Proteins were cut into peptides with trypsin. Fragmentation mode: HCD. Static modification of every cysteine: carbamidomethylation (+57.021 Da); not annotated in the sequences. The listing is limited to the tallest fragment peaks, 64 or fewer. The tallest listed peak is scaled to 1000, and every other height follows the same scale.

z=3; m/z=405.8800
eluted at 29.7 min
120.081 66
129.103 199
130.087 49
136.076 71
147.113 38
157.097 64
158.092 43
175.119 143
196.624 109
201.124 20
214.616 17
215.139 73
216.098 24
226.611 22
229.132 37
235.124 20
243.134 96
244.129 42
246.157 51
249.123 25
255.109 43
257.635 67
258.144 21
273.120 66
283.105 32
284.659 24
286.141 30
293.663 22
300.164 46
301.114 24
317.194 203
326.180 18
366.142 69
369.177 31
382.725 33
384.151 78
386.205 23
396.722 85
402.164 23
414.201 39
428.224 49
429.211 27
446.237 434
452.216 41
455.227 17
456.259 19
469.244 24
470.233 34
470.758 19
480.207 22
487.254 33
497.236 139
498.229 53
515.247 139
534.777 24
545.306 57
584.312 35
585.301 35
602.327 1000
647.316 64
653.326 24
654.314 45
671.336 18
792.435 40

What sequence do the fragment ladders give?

Precursor record: m/z 405.8800 | charge 3+ | neutral mass 1214.618 Da.

y series | from C-terminus | start H2O + H+ (19.018):
y1 175.119: +156.101 = R
y2 246.157: +71.038 = A
y3 317.194: +71.037 = A
y4 446.237: +129.043 = E
y5 545.306: +99.069 = V
y6 602.327: +57.021 = G
Mass difference, last y ion to MH+: 613.30 = a gap, not read here

We read the b series from the N-terminus, starting from a proton (1.007):
b2 243.134: +242.127 = a gap, perhaps E + L/I, or K + N
b4 414.201: +171.067 = a gap, perhaps G + N
b5 515.247: +101.046 = T
b(n) 671.336: +156.089 = a gap, perhaps R, or G + V

Between the cleavages of b 515.247 and y 602.327, by the precursor mass: 99.06 = V

Result: <242.127><171.067>TVGVEAAR, incomplete where a mass is shown.

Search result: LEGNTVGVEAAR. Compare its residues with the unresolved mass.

Gap 242.127 -> LE (242.127)
Gap 171.067 -> GN (171.064)
The whole peptide comes to 1214.626 Da, against 1214.618 measured.

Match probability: 0.90
What each peak is: internal VG-CO (129.103), internal VG (157.097), y1-NH3 (158.092), y1 (175.119), internal TV (201.124), y4-H2O(2+) (214.616), a2 (215.139), internal NT (216.098), y2-NH3 (229.132), b2 (243.134), y2 (246.157), internal GNT-H2O (255.109), internal TVG (258.144), internal GNT (273.120), internal EGN-H2O (283.105), internal GVE (286.141), y3-NH3 (300.164), internal EGN (301.114), y3 (317.194), a4 (386.205), internal EGNT (402.164), b4 (414.201), y4-H2O (428.224), y4-NH3 (429.211), y4 (446.237), y10(2+) (487.254), b5-H2O (497.236), b5 (515.247), y5 (545.306), y6-H2O (584.312), y6-NH3 (585.301), y6 (602.327), b7-H2O (653.326), b7-NH3 (654.314), b7 (671.336)